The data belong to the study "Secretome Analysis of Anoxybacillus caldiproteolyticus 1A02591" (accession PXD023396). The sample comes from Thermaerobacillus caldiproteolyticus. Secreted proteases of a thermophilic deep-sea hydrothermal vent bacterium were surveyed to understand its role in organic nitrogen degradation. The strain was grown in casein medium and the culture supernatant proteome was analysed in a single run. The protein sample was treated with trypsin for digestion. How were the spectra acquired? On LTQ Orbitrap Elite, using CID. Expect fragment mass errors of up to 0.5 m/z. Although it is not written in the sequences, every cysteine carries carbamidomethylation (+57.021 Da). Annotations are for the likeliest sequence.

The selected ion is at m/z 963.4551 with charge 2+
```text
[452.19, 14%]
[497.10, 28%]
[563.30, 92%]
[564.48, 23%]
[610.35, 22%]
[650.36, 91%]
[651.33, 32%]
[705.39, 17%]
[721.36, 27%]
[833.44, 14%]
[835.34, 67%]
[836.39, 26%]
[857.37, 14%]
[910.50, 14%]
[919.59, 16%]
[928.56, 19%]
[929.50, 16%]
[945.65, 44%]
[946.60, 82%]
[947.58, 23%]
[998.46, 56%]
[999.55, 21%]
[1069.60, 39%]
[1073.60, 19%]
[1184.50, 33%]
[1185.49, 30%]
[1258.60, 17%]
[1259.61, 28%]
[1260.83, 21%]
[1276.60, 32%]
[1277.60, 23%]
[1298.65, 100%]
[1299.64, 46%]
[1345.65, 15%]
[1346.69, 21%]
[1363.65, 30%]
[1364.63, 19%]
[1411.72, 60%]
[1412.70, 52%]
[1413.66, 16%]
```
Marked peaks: y5 = 563.30; y5 isotope = 564.48; b6-H2O = 610.35; y6 = 650.36; y6 isotope = 651.33; y7 = 721.36; y8 = 835.34; y8 isotope = 836.39; b8 = 857.37; b9-H2O = 910.50; b9 = 928.56; y9 = 998.46; y9 isotope = 999.55; y10 = 1069.60; b10-H2O = 1073.60; y11 = 1184.50; y11 isotope = 1185.49; b12-H2O = 1258.60; b12-NH3 = 1259.61; b12 = 1276.60; b12 isotope = 1277.60; y12 = 1298.65; y12 isotope = 1299.64; b13-H2O = 1345.65; b13-NH3 = 1346.69; b13 = 1363.65; b13 isotope = 1364.63; y13 = 1411.72; y13 isotope = 1412.70
ID: GGWTIINDAYNASPTSMK
Assignment confidence: very strong, 99%
Lower-ranked matches: none in contention
Modified residues: none
Calculated mass: 1924.8989 Da
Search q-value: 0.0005
Observed mass: 1924.896 Da